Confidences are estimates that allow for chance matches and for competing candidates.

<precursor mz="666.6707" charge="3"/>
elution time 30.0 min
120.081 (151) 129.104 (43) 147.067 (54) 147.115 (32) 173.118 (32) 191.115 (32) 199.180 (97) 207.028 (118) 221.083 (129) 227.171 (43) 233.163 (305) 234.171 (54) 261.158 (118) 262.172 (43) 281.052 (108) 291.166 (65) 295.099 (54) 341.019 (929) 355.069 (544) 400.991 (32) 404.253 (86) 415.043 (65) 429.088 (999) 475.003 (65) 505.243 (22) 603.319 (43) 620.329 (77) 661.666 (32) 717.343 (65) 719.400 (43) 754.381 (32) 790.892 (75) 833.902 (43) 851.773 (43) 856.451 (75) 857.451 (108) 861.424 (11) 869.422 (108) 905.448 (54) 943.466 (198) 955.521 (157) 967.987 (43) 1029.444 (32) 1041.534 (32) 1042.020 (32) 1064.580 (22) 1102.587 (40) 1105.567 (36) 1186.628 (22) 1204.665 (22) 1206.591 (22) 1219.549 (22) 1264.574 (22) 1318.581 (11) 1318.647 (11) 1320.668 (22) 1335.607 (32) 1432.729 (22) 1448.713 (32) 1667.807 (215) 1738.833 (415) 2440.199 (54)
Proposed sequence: IFASFNDTFVHVTDLSGK
Reliability: 99%
Modified residues: none | Chemical formula: C92H136N22O28 | Calculated mass: 1996.9894 Da | Mass error: +0.4 ppm | Intensity explained: 21% | Bonds covered: 12 of 17 | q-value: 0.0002 | Precursor neutral mass: 1996.990 Da
Peak annotations:
Imm-F	120.08
y1	147.12
a2	233.16
b2	261.16
y3	291.17
y4	404.25
y6	620.33
y7	719.40
y15²⁺	833.90
y8	856.45
y16²⁺	869.42
y9	955.52
y10	1102.59
y11-NH3	1186.63
y12	1318.65
y13	1432.73

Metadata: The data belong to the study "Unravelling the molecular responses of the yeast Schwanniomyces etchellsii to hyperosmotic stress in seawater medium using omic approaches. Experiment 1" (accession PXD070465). Sample conditions: organism: Schwanniomyces etchellsii; strain: CECT 11406; material: yeast cells. Proteins were digested with trypsin. Which instrument? TripleTOF 6600+.